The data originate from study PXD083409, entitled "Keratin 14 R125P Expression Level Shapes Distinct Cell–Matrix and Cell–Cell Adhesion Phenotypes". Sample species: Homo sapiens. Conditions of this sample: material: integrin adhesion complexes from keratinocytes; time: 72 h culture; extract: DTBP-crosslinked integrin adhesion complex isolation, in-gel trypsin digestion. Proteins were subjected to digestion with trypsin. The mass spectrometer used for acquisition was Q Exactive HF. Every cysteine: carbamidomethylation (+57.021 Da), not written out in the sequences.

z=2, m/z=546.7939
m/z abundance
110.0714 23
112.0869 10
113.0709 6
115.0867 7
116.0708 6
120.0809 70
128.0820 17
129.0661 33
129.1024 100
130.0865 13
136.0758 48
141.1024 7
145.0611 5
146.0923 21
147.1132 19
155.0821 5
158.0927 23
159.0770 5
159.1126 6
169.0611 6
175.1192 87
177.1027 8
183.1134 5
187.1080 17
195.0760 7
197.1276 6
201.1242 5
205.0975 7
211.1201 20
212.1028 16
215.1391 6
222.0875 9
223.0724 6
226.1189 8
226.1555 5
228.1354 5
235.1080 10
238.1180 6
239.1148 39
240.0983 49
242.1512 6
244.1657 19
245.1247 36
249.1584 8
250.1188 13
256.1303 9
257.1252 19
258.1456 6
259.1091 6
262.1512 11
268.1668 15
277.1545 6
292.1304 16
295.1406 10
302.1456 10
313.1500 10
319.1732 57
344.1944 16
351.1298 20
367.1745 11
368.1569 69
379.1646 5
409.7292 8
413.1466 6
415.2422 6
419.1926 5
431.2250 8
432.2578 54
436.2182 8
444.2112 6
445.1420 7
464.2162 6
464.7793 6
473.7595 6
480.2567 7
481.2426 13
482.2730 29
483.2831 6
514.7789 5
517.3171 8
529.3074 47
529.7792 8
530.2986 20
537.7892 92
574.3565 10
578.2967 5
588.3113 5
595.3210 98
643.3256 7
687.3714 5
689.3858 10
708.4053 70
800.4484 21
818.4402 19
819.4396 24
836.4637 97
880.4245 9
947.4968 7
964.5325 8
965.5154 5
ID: QQQLYIGSR
Estimated probability: 99%
Mods: none; Precursor mass error: +0.8 ppm; Bond coverage: 7 of 8; Source protein: Semaphorin-3D (SEMA3D, O95025); Neutral mass: 1091.573 Da; Residues whose order the peaks leave open: none
Peaks accounted for: immonium R-NH3 112.0869; immonium Y 136.0758; int(GS) 145.0611; y1-NH3 158.0927; y1 175.1192; b2-H2O 239.1148; b2-NH3 240.0983; int(QL) 242.1512; y2-NH3 245.1247; int(LY-CO) 249.1584; b2 257.1252; int(IGS) 258.1456; y2 262.1512; int(LY) 277.1545; y3-NH3 302.1456; y3 319.1732; b3-H2O 367.1745; b3-NH3 368.1569; y7-H2O++ 409.7292; y4 432.2578; y8-H2O++ 473.7595; b4-H2O 480.2567; b4-NH3 481.2426; precursor-H2O++ 537.7892; y5-NH3 578.2967; y5 595.3210; b5-H2O 643.3256; y6 708.4053; y7-NH3 819.4396; y7 836.4637; y8-NH3 947.4968